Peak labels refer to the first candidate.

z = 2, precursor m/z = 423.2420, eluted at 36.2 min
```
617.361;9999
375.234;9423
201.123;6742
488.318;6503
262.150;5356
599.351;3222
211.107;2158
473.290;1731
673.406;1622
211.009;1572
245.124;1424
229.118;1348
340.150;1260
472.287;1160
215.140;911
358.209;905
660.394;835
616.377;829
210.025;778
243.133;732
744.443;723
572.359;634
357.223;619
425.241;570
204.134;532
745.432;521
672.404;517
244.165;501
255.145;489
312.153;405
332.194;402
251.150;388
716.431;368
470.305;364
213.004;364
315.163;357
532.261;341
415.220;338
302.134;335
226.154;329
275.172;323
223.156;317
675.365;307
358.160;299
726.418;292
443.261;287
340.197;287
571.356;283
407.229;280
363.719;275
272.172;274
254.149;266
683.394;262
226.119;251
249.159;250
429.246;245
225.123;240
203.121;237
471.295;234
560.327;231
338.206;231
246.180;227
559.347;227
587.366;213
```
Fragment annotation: y(5) (617.361) | y(3) (375.234) | a(2) (201.123) | y(4) (488.318) | y(2) (262.150) | y(5)-18 (599.351) | b(2)-18 (211.107) | y(2)-17 (245.124) | b(2) (229.118) | b(3)-18 (340.150) | int EI-28 (215.140) | y(3)-17 (358.209) | int EI (243.133) | y(3)-18 (357.223) | y(6) (716.431) | y(4)-18 (470.305) | b(3) (358.160) | int EI-18 (225.123) | y(4)-17 (471.295)
Shortlist:
1. EVEILSR (strong, 90%)
2. EVELLSR (very weak, 5%)
Leucine and isoleucine cannot be told apart here.
Formula: C36H64N10O13
Precursor error: +4.7 ppm
Intensity explained: 70%
Cleavages seen: 5 of 6
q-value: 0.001
Observed mass: 844.469 Da

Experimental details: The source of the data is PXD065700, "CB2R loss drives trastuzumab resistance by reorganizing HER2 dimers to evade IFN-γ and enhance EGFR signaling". The sample was taken from Homo sapiens. The protein sample was treated with trypsin for digestion. Instrument used: Q Exactive. Fragmentation used: HCD.